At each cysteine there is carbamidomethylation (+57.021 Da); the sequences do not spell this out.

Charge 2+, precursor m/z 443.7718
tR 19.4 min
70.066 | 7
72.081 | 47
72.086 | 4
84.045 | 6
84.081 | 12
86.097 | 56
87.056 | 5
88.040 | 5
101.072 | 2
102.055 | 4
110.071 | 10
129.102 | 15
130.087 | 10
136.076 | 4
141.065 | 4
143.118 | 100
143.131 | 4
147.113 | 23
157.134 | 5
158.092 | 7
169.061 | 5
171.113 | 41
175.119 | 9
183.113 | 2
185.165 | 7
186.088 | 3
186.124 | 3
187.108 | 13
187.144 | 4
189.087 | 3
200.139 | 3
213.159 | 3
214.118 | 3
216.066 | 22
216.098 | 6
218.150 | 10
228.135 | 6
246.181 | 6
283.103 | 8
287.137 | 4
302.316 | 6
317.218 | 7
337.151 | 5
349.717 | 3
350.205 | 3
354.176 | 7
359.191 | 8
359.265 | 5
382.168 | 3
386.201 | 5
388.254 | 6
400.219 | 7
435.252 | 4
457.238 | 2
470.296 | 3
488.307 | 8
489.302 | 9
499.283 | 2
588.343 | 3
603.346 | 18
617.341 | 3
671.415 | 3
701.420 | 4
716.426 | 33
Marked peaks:
| m/z | ion |
|---|---|
| 147.113 | y1 |
| 218.150 | y2 |
| 317.218 | y3 |
| 388.254 | y4 |
| 489.302 | y5 |
| 603.346 | y6 |
| 716.426 | y7 |
| 171.113 | b2 |
| 499.283 | b5 |
| 129.102 | y1-H2O |
| 130.087 | y1-NH3 |
| 200.139 | y2-H2O |
| 349.717 | y7-H2O^2 |
| 350.205 | y7-NH3^2 |
| 143.118 | a2 |
| 435.252 | parent-NH3^2 |
| 185.165 | internal VL-CO |
| 213.159 | internal VL |
| 216.098 | internal NT |
| 228.135 | internal LN |
| 287.137 | internal NTA |
| 386.201 | internal NTAV |
| 400.219 | internal LNTA |
| 72.081 | immonium V |
| 84.081 | immonium K-NH3 |
| 86.097 | immonium L/I |
| 87.056 | immonium N |
Candidate: AVLNTAVAK
Reliability: 99%
PTMs: none
Formula: C39H71N11O12
Theoretical neutral mass: 885.5284 Da
Error: +0.8 ppm
Explained intensity: 69%
Protein: Uncharacterized protein (QR46_2225, A0A132NUN5)
Protein positions: 32-40
Protein's organism: Giardia duodenalis

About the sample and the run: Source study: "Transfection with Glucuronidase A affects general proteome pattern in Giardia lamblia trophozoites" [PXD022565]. This one is from Giardia duodenalis assemblage B. Conditions of this sample: strain: WBC6; material: trophozoites; genotype: wild type (untransfected); medium: modified TYI-S-33. The protease used was trypsin. Tandem mass spectra were obtained on Q Exactive HF by means of HCD fragmentation.